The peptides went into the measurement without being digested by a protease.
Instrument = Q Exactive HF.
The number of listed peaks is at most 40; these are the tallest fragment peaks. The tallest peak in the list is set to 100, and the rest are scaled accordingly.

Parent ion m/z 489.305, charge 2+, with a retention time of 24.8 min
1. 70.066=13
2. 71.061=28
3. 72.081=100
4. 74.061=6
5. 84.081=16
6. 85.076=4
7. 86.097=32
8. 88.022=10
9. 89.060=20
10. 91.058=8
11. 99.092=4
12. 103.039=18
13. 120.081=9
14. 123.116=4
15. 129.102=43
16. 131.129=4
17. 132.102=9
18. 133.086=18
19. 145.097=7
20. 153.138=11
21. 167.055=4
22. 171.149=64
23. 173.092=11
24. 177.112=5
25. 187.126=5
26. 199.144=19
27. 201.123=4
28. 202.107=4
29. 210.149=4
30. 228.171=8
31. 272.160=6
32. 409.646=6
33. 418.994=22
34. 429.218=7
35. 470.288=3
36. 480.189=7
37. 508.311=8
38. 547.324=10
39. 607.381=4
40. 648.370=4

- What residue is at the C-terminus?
  L/I, leucine or isoleucine.

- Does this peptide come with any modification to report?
  No reportable modification.

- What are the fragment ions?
  y1 +I at 132.102, y4 +KFT at 508.311, y5 +V at 607.381, b2 +VV at 199.144, a2 at 171.149, int. TA-CO at 145.097, int. TA at 173.092, int. VT at 201.123, int. VK at 228.171, int. VTA at 272.160, imm. V at 72.081, imm. T at 74.061, imm. K-NH3 at 84.081, imm. L/I at 86.097, imm. F at 120.081

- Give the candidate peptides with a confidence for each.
  VVTAVKFTI
Certainty: fairly high
Not ruled out: nothing close

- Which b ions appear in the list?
  b2.